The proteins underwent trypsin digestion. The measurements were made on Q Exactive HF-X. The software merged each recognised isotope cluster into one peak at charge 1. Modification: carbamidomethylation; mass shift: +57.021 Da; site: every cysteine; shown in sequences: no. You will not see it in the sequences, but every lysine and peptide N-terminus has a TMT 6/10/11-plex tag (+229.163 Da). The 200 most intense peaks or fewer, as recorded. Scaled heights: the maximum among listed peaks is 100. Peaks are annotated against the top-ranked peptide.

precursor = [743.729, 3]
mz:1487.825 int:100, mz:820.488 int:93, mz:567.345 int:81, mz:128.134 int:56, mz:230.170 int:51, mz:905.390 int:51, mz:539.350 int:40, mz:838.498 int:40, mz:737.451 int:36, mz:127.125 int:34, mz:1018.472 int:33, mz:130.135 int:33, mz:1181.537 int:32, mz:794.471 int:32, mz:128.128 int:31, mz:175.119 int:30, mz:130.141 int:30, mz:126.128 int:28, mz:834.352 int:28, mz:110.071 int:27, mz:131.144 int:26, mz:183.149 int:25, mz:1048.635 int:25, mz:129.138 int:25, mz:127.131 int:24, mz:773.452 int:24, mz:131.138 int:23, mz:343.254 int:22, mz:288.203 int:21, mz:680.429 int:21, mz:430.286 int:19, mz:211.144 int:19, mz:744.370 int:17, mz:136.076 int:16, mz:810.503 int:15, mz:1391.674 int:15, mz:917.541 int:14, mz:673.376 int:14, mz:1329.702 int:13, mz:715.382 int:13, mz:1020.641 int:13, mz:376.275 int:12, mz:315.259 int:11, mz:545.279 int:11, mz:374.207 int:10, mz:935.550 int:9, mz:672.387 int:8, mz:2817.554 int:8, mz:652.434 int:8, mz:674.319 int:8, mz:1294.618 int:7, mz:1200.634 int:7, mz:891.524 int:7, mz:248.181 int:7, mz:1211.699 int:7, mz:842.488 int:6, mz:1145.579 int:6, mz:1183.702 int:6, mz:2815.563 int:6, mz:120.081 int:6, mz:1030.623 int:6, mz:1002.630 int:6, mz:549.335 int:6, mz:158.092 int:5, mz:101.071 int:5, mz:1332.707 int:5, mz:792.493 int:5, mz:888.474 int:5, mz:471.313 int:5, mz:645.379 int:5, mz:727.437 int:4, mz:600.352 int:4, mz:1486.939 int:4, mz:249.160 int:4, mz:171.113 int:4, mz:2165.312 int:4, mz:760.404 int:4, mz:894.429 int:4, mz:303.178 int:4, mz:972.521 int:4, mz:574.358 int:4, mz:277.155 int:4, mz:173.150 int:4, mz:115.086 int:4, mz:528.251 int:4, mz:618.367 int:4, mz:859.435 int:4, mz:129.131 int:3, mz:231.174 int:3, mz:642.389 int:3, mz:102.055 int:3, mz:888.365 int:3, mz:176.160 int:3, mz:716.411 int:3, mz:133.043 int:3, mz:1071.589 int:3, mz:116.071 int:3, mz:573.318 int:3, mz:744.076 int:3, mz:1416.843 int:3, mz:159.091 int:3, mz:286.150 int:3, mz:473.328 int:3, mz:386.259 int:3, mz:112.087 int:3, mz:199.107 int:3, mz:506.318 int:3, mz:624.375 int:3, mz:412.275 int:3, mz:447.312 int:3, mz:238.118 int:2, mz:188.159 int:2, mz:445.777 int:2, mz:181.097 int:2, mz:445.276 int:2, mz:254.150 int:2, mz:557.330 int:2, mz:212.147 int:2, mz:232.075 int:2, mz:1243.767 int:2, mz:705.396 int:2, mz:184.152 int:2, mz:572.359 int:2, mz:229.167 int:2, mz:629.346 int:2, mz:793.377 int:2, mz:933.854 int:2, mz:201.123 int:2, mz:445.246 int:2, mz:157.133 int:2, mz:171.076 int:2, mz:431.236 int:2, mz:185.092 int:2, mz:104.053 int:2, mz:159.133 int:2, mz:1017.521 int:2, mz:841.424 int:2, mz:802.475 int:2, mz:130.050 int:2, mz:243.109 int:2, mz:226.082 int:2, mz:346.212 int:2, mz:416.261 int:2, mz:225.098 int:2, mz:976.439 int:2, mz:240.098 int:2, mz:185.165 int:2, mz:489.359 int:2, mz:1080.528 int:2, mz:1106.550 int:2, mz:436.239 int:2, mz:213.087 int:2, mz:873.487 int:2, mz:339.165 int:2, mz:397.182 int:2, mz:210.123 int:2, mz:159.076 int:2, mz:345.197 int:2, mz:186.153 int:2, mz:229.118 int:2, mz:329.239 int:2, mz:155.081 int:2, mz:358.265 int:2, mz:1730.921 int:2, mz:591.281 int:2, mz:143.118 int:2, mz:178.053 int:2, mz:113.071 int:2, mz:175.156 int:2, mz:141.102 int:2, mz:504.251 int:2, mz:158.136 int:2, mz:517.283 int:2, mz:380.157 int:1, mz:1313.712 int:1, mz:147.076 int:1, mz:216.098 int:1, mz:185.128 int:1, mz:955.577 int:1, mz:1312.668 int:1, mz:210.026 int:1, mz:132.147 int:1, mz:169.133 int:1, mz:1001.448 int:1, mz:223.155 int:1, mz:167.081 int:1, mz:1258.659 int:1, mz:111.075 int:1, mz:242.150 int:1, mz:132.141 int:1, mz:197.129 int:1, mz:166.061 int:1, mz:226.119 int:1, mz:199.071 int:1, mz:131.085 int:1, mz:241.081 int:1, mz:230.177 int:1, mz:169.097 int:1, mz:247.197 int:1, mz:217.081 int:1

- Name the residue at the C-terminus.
  Arginine [R].

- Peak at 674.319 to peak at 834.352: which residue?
  The spacing of 160.033 matches cysteine (C) with carbamidomethylation, whose residue mass is 160.031.

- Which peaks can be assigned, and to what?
  m/z 175.12: y1
m/z 303.18: y2
m/z 431.24: y3
m/z 545.28: y4
m/z 674.32: y5
m/z 834.35: y6
m/z 905.39: y7
m/z 1018.47: y8
m/z 1181.54: y9
m/z 1294.62: y10
m/z 1391.67: y11
m/z 343.25: b1
m/z 430.29: b2
m/z 567.35: b3
m/z 680.43: b4
m/z 737.45: b5
m/z 838.50: b6
m/z 935.55: b7
m/z 1048.64: b8
m/z 1211.70: b9
m/z 158.09: y1-NH3
m/z 286.15: y2-NH3
m/z 528.25: y4-NH3
m/z 888.37: y7-NH3
m/z 1001.45: y8-NH3
m/z 412.28: b2-H2O
m/z 549.34: b3-H2O
m/z 820.49: b6-H2O
m/z 917.54: b7-H2O
m/z 1030.62: b8-H2O
m/z 315.26: a1
m/z 539.35: a3
m/z 652.43: a4
m/z 810.50: a6
m/z 1020.64: a8
m/z 1183.70: a9
m/z 143.12: internal LG-CO
m/z 157.13: internal LA-CO
m/z 159.08: internal GT
m/z 171.11: internal LG
m/z 181.10: internal TP-H2O
m/z 183.15: internal PL-CO
m/z 185.13: internal LA
m/z 199.11: internal TP
m/z 211.14: internal PL
m/z 225.10: internal SH
m/z 232.08: internal AC
m/z 243.11: internal NQ
m/z 249.16: internal LY-CO
m/z 277.16: internal LY
m/z 374.21: internal PLY
m/z 101.07: imm Q
m/z 102.06: imm E
m/z 110.07: imm H
m/z 112.09: imm R-NH3
m/z 133.04: imm C(cam)
m/z 136.08: imm Y
m/z 230.17: tag ion
m/z 126.13: reporter
m/z 127.13: reporter
m/z 127.13: reporter
m/z 128.13: reporter
m/z 128.13: reporter
m/z 129.13: reporter
m/z 129.14: reporter
m/z 130.14: reporter
m/z 130.14: reporter
m/z 131.14: reporter
m/z 131.14: reporter
m/z 111.08: imm H 13C
m/z 132.14: reporter 13C
m/z 132.15: reporter 13C
m/z 184.15: internal PL-CO 13C
m/z 212.15: internal PL 13C
m/z 231.17: tag ion 13C

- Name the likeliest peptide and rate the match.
  ISHLGTPLYLACENQQR, 0.99

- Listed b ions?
  b1, b2, b3, b4, b5, b6, b7, b8 and b9.

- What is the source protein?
  Ankyrin repeat and SOCS box protein 9 (ASB9, Q96DX5), residues 164 to 180.

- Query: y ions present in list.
  y1, y2, y3, y4, y5, y6, y7, y8, y9, y10 and y11.

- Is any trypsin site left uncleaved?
  Count: 0.